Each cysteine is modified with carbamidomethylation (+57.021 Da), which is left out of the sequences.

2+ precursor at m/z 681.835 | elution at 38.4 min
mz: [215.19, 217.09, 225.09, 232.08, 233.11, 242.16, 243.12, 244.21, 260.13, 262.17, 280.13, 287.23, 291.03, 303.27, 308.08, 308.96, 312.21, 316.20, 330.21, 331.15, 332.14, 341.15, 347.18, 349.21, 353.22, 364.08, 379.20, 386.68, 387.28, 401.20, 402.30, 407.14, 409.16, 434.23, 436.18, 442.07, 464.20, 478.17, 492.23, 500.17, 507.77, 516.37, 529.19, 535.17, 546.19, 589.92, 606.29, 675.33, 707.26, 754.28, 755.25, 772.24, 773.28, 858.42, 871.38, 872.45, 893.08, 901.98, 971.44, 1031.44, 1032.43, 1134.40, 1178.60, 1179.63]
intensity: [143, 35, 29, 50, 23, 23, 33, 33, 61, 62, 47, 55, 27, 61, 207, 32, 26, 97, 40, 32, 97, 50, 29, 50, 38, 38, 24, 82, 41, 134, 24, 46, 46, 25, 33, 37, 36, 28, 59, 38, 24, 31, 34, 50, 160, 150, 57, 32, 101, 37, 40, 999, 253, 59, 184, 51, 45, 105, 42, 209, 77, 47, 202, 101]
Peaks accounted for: y2 +SR = 262.17; y3 +F = 409.16; y4 +H = 546.19; y5 +E = 675.33; y6 +P = 772.24; y6++ = 386.68; y7 +V = 871.38; y7++ = 436.18; y8 +C = 1031.44; y9 +F = 1178.60; y9++ = 589.92; b3 +AIF = 332.14; b4 +C = 492.23; y4-NH3 = 529.19; y6-H2O = 754.28; y6-NH3 = 755.25; a4 = 464.20; y6 isotope = 773.28; y7 isotope = 872.45; y8 isotope = 1032.43; y9 isotope = 1179.63
Ranked matches:
  AIFCVPEHFSR: 0.99
Elemental formula: C62H91N17O16S
Theoretical neutral mass: 1361.6550 Da
Matched intensity: 57%
Bond coverage: 8 of 10
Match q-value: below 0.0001
Protein: O-acetylserine dependent cystathionine beta-synthase (mccA, O05393)
Position in protein: 90-100

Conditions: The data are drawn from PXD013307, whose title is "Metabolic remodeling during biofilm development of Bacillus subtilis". The sample was taken from Bacillus subtilis subsp. subtilis NCIB 3610 = ATCC 6051 = DSM 10. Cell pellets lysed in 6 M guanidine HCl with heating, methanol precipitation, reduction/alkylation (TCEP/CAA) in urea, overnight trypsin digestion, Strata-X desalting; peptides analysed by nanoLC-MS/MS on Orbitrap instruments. Conditions of this sample: strain: NCIB 3610; material: pellicle biofilm cells; time: 28 h. Proteolysis: trypsin. Peptides were fragmented with HCD. MS2 resolution: low (0.5 m/z tolerance).